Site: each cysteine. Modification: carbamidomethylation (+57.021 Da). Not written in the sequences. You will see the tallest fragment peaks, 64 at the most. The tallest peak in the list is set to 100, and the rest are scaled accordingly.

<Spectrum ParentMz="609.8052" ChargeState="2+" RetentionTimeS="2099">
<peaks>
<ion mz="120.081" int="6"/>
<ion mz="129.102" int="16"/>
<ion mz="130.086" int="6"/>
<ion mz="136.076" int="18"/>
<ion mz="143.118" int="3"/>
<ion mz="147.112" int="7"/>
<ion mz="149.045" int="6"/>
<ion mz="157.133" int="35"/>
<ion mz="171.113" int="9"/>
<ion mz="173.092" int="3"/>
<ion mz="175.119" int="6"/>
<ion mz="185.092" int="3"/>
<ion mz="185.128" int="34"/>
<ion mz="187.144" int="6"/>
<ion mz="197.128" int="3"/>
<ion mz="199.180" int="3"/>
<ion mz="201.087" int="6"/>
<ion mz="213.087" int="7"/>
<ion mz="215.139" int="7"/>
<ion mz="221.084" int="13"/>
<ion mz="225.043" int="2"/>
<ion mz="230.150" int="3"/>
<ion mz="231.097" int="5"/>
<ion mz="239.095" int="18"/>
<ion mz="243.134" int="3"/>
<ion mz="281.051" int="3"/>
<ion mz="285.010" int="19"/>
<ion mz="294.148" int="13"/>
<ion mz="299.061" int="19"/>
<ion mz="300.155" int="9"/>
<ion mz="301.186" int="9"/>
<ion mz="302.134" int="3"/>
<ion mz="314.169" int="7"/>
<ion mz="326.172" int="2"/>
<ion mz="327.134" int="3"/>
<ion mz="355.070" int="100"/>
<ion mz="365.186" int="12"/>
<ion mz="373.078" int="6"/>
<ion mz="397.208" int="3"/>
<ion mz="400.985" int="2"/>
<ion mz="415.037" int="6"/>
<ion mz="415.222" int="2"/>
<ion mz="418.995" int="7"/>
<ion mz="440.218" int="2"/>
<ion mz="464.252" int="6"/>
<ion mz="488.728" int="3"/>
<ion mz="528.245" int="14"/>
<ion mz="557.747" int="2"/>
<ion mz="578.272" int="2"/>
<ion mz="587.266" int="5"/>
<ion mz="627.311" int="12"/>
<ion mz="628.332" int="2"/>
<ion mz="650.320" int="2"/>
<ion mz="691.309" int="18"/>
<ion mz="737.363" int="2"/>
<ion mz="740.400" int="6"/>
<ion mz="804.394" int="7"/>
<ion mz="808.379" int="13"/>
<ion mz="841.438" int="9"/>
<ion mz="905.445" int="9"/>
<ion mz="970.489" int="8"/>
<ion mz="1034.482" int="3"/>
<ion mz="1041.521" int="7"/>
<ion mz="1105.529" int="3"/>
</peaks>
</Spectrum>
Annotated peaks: 147.112 is y1 | 294.148 is y2 | 365.186 is y3 | 528.245 is y4 | 691.309 is y5 | 804.394 is y6 | 905.445 is y7 | 1034.482 is y8 | 1105.529 is y9 | 185.128 is b2 | 314.169 is b3 | 415.222 is b4 | 129.102 is y1-H2O | 130.086 is y1-NH3 | 230.150 is y2-CH4SO | 301.186 is y3-CH4SO | 464.252 is y4-CH4SO | 627.311 is y5-CH4SO | 740.400 is y6-CH4SO | 841.438 is y7-CH4SO | 970.489 is y8-CH4SO | 1041.521 is y9-CH4SO | 397.208 is b4-H2O | 157.133 is a2 | 302.134 is internal AET | 440.218 is internal LYY | 136.076 is immonium Y
Top hit: LAETLYYAM[+15.9949]K
Confidence: 99%
Next best: nothing close
PTMs: oxidation on M9; Calculated monoisotopic mass: 1217.6002 Da; Mass error: -3.6 ppm; Cleavages seen: 9 of 9; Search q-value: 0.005; Observed mass: 1217.596 Da; Termini: one end was not made by the enzyme

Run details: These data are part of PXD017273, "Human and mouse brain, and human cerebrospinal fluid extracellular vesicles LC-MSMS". Organisms in this study: Homo sapiens and Mus musculus. The sample: material: cerebrospinal fluid extracellular vesicles; extract: phosphatidylserine affinity capture (MagCapture), in-gel digestion. The digestion used trypsin. Peptides were fragmented with HCD and the spectra were recorded on Q Exactive HF.